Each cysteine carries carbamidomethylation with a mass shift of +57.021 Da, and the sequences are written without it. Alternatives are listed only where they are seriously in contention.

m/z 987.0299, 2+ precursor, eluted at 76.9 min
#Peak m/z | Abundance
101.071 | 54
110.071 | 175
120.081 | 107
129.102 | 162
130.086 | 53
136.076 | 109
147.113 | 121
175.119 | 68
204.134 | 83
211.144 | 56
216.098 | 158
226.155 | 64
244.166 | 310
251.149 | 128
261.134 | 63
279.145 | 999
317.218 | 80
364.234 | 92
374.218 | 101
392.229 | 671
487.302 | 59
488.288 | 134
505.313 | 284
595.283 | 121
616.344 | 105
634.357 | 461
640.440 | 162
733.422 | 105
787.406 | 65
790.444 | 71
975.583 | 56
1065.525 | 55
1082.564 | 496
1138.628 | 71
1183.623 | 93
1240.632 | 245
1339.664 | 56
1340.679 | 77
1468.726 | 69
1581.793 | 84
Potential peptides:
- [+27.9949]-LHIIEVGTPPTGNQPFPK | fairly confident, 85%
PTMs: formylation on the N-terminus; Elemental formula: C91H141N23O26; Mass error: +1.7 ppm; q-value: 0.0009; Organism: Homo sapiens; Order not shown by the fragments: L1-H2, P9-T11, G12-N13, P15-F16
Marked peaks: 101.071 is imm Q, 110.071 is imm H, 120.081 is imm F, 129.102 is y1-H2O+, 130.086 is y1-NH3+, 147.113 is y1+, 226.155 is y2-H2O+, 244.166 is y2+, 251.149 is a2+, 261.134 is b2-H2O+, 279.145 is b2+, 364.234 is a3+, 374.218 is b3-H2O+, 392.229 is b3+, 487.302 is b4-H2O+, 488.288 is y4+, 505.313 is b4+, 595.283 is int. PPTGNQ, 616.344 is y5+, 634.357 is b5+, 733.422 is b6+, 787.406 is y7+, 790.444 is b7+, 1065.525 is y10-NH3+, 1082.564 is y10+, 1240.632 is y12+, 1340.679 is b13-NH3+

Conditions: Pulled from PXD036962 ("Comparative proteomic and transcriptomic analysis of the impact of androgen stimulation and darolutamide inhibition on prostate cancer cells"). The sample was sourced from Homo sapiens. Recorded for this sample: strain: VCaP; material: prostate cancer cell line. Proteolytic enzyme: trypsin. Spectra from Q Exactive Plus, fragmentation method HCD.